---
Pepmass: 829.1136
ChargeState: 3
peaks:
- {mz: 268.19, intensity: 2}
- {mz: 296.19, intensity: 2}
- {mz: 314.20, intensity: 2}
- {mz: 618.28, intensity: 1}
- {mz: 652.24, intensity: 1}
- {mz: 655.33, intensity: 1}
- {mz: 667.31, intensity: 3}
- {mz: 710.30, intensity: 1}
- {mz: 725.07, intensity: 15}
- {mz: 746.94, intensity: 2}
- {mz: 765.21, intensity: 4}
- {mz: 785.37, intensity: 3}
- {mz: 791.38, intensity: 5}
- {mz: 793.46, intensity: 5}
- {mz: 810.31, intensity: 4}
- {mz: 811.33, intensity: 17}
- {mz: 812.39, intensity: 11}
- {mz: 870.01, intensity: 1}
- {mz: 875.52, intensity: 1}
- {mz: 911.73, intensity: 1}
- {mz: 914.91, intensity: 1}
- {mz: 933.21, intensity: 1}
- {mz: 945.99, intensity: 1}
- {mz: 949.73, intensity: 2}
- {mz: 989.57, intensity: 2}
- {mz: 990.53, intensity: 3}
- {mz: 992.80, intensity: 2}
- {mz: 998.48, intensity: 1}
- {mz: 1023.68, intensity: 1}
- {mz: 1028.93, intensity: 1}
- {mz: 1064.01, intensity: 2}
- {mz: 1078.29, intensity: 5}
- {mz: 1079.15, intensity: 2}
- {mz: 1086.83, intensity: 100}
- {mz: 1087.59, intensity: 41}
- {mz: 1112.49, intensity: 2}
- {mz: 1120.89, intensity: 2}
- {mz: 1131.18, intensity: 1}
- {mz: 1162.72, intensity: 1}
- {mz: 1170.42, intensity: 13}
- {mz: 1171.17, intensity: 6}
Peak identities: y18^2 = 1086.83; y18^3 = 725.07; b19^2 = 1120.89; b20^2 = 1170.42; b3-18 = 296.19
Peptide matches:
- [Acetyl]-ATVPGQLIWEIVKNNNC[Carbamidomethyl]FLVK 0.90
PTMs: acetylation on the N-terminus and carbamidomethylation on C17
Elemental formula: C114H181N29O31S
Intensity explained: 48%
Bond coverage: 3 of 20
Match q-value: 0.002
Source protein: Large ribosomal subunit protein eL28z (RPL28A, O82204)
Position in protein: 2-22
Protein's organism: Arabidopsis thaliana
Measured neutral mass: 2484.319 Da

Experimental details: Origin (species): Arabidopsis thaliana. The peptides result from digestion with trypsin. Instrument of acquisition: LTQ Orbitrap Velos. Expect fragment mass errors of up to 0.5 m/z.